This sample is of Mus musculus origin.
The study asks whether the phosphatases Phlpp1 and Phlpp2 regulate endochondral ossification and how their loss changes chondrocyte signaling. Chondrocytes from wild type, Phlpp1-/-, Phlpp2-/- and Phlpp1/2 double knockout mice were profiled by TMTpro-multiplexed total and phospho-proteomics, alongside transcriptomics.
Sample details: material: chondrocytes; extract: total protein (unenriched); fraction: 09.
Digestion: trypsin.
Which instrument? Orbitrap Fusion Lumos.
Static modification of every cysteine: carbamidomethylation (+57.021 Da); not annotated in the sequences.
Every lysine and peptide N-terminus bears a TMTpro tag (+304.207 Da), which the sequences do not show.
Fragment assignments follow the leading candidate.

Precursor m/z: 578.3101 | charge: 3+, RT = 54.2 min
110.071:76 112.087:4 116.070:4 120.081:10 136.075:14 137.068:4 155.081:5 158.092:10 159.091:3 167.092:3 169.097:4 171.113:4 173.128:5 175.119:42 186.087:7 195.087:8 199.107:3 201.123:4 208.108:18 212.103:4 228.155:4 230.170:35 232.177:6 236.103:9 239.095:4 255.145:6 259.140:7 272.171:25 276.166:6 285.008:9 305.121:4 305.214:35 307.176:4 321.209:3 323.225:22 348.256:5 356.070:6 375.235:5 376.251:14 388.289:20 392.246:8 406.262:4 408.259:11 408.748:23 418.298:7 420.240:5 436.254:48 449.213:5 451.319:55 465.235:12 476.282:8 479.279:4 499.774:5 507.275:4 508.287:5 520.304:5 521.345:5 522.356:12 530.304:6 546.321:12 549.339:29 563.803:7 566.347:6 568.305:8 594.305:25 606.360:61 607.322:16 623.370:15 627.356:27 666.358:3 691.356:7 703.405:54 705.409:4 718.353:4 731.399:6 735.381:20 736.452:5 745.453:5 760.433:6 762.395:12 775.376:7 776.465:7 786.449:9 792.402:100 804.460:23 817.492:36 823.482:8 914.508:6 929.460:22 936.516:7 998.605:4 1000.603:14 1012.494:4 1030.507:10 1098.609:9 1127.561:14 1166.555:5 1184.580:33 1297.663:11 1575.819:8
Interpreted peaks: 175.12 = y1 +R | 276.17 = y2 +T | 375.24 = y3 +V | 476.28 = y4 +T | 607.32 = y5 +M | 735.38 = y6 +Q | 792.40 = y7 +G | 929.46 = y8 +H | 465.24 = y8++ | 1030.51 = y9 +T | 1127.56 = y10 +P | 1184.58 = y11 +G | 1297.66 = y12 +I | 436.25 = b1 +M | 549.34 = b2 +I | 606.36 = b3 +G | 703.41 = b4 +P | 804.46 = b5 +T | 499.77 = b7++ +HG | 563.80 = b8++ +Q | 158.09 = y1-NH3 | 259.14 = y2-NH3 | 718.35 = y6-NH3 | 775.38 = y7-NH3 | 1012.49 = y9-H2O | 786.45 = b5-H2O | 408.26 = a1 | 521.35 = a2 | 776.47 = a5 | 155.08 = internal GP | 167.09 = internal HG-CO | 171.11 = internal IG | 173.13 = internal TV-CO | 186.09 = internal GQ | 195.09 = internal HG | 199.11 = internal PT | 201.12 = internal TV | 110.07 = imm. H | 112.09 = imm. R-NH3 | 305.21 = intact tag
Rank 1: MIGPTHGQMTVTR
Certainty: confident
Chemical formula: C67[13C]7H126N20[15N]2O21S2 | Backbone bonds with an ion: 12 of 12 | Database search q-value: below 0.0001 | From protein: Tyrosine-protein kinase JAK1 (Jak1, P52332) | Position in protein: 1090-1102 | Organism: Mus musculus | Residues whose order the peaks leave open: none